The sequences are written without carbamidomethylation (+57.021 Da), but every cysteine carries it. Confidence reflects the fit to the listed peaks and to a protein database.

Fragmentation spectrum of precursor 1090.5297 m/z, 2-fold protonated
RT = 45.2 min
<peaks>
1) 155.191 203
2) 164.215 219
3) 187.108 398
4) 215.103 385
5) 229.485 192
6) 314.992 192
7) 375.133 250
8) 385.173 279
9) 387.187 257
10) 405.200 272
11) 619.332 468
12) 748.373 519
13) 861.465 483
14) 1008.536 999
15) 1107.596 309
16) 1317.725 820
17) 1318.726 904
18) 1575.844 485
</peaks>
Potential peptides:
* DVCTEGSNPLVFLETIEEK, probability 99%
PTMs: only the fixed ones
Elemental formula: C94H150N22O35S
Mass error: +4.3 ppm
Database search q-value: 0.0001
Measured neutral mass: 2179.045 Da
Peak assignments: a2 = 187.108, b2 = 215.103, b3 = 375.133, y3-H2O = 387.187, y3 = 405.200, y5 = 619.332, y6 = 748.373, y7 = 861.465, y8 = 1008.536, y9 = 1107.596, y11 = 1317.725, y11 13C = 1318.726, y14 = 1575.844

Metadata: Sample details: organism: Plasmodium falciparum; strain: NF54; extract: streptavidin pull-down of biotinylated proteins; method: nanoLC-MS/MS Orbitrap Exploris 480 DDA positive mode. Cleaved with trypsin. How were the ions fragmented? By HCD.